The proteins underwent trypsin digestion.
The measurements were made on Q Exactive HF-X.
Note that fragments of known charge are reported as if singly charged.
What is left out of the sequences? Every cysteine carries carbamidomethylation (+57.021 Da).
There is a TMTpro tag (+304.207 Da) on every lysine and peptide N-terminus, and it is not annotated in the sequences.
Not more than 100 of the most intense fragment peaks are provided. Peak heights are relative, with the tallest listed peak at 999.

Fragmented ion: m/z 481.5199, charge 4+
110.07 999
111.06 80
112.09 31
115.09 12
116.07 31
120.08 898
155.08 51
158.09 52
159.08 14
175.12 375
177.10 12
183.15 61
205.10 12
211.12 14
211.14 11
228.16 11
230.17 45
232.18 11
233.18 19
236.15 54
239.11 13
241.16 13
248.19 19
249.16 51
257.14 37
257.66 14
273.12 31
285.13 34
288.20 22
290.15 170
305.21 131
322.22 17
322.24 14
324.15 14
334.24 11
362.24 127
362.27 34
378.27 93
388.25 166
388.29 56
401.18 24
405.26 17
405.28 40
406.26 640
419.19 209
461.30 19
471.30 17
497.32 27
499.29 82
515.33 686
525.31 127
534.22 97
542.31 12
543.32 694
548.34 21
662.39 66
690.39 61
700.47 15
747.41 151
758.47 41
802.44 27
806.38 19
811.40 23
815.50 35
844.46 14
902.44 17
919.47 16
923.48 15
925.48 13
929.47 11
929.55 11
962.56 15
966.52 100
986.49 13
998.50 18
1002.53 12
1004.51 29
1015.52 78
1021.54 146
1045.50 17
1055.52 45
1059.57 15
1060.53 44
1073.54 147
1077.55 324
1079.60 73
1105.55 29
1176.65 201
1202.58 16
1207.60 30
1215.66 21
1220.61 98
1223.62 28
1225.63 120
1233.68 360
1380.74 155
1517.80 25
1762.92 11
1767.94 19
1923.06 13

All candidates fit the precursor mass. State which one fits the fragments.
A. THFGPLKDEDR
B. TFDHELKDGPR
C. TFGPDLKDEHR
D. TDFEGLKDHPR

Answer: A
Number of matched b and y ions: 15 for A, 3 for B, 3 for C and 3 for D.

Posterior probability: 0.99
Annotation: 110.07 (imm. H), 112.09 (imm. R-NH3), 120.08 (imm. F), 155.08 (internal-GP), 158.09 (y1-NH3), 175.12 (y1), 177.10 (internal-FG-CO), 183.15 (internal-PL-CO), 205.10 (internal-FG), 211.14 (internal-PL), 257.14 (internal-HF-CO), 273.12 (y2-NH3), 285.13 (internal-HF), 290.15 (y2), 305.21 (cleaved tag), 378.27 (a1), 401.18 (y3-H2O), 406.26 (b1), 419.19 (y3), 515.33 (a2), 525.31 (b2-H2O), 534.22 (y4), 543.32 (b2), 548.34 (internal-KD), 662.39 (a3), 690.39 (b3), 700.47 (internal-GPLK), 747.41 (b4), 758.47 (internal-PLKD), 844.46 (b5), 966.52 (y5), 1079.60 (y6), 1176.65 (y7), 1215.66 (y8-H2O), 1233.68 (y8), 1380.74 (y9), 1517.80 (y10), 1923.06 (precursor)